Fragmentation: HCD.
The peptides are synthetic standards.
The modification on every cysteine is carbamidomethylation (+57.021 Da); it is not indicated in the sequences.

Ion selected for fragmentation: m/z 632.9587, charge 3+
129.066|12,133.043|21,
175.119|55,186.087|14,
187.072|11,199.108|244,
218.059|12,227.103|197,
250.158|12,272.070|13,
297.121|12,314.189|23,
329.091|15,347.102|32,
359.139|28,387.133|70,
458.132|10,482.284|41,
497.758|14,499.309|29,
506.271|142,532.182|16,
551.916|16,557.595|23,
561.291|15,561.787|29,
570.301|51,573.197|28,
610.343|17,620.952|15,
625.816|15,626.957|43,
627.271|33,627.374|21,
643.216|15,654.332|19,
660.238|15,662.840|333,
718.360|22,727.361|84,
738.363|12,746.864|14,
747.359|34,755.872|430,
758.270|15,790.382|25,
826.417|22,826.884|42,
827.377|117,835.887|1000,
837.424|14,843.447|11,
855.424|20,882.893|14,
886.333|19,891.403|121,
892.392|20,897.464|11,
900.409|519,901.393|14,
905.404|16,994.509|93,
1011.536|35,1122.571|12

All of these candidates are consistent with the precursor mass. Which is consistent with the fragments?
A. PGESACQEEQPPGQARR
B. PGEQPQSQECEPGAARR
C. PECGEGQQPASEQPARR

Answer: C, PECGEGQQPASEQPARR. Count of matched b and y ions: 2 for A, 4 for B and 19 for C.

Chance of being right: 99%
Interpreted peaks: y(1) 175.12; y(4) 499.31; y(4)^2 250.16; y(5) 627.37; y(5)^2 314.19; y(7) 843.45; y(9) 1011.54; y(9)^2 506.27; y(10)^2 570.30; y(12)^2 662.84; y(13)^2 727.36; y(14)^2 755.87; y(15)^2 835.89; y(15)^3 557.60; y(16)^2 900.41; b(2) 227.10; b(3) 387.13; b(5) 573.20; b(7) 758.27; b(8) 886.33; y(4)-NH3 482.28; y(5)-NH3 610.34; y(7)-NH3 826.42; y(8)-NH3 897.46; y(9)-NH3 994.51; y(9)-NH3^2 497.76; y(10)-NH3 1122.57; y(10)-H2O^2 561.29; y(10)-NH3^2 561.79; y(11)-NH3^2 625.82; y(12)-NH3^2 654.33; y(13)-H2O^2 718.36; y(14)-H2O^2 746.86; y(14)-NH3^2 747.36; y(15)-H2O^2 826.88; y(15)-NH3^2 827.38; y(16)-H2O^2 891.40; a(2) 199.11; a(3) 359.14; p-H2O^3 626.96; int. GQ 186.09; int. GE 187.07; int. CG 218.06; int. ECG-H2O 329.09; int. ECG 347.10; imm(C(cam)) 133.04